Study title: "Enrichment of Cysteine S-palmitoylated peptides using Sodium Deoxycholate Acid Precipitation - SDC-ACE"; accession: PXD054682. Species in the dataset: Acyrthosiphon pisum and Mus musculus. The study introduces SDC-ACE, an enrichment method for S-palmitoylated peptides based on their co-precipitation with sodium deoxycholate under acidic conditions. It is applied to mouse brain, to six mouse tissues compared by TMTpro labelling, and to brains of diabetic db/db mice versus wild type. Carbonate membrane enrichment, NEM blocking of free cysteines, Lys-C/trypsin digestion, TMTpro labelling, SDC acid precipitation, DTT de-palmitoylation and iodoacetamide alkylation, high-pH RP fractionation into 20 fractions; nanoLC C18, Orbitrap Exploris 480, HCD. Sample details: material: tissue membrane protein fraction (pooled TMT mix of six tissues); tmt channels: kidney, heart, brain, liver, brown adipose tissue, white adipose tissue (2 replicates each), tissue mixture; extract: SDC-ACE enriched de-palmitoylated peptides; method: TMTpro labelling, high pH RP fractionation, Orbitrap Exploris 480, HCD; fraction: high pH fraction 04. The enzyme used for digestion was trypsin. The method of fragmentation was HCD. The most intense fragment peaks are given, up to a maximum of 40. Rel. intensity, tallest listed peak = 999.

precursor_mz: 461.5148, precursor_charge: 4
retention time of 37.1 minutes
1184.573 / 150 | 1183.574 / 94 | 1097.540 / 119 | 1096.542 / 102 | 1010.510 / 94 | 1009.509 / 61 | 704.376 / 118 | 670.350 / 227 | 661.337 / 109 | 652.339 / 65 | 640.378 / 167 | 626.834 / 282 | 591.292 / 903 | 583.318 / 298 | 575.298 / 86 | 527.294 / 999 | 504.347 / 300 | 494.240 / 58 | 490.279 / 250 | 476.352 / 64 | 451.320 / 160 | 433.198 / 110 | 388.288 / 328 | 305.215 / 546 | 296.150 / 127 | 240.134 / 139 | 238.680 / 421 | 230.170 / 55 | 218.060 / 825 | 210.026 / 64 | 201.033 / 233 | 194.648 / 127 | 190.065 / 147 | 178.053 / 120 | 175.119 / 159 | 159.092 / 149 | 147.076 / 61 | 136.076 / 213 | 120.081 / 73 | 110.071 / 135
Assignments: 451.320 -> y1, 490.279 -> y5^2, 583.318 -> y6^2, 626.834 -> y7^2, 670.350 -> y8^2, 504.347 -> b2, 476.352 -> a2, 159.092 -> W immonium, 305.215 -> whole tag
Potential peptides:
1) K(tmtpro)ASSWNREEK(tmtpro) (probable)
Modified residues: a TMTpro tag on K1 and a TMTpro tag on K10
Formula: C68[13C]14H133N19[15N]4O24
Calculated monoisotopic mass: 1842.0245 Da
Intensity explained: 26%
Cleavages seen: 5 of 9
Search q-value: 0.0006
From protein: Neuronal-specific septin-3 (Septin3, Q9Z1S5)
Residues: 89-98
Taxon: Mus musculus
Measured neutral mass: 1842.030 Da
Stretches of unproven order: K1-A2, N6-E9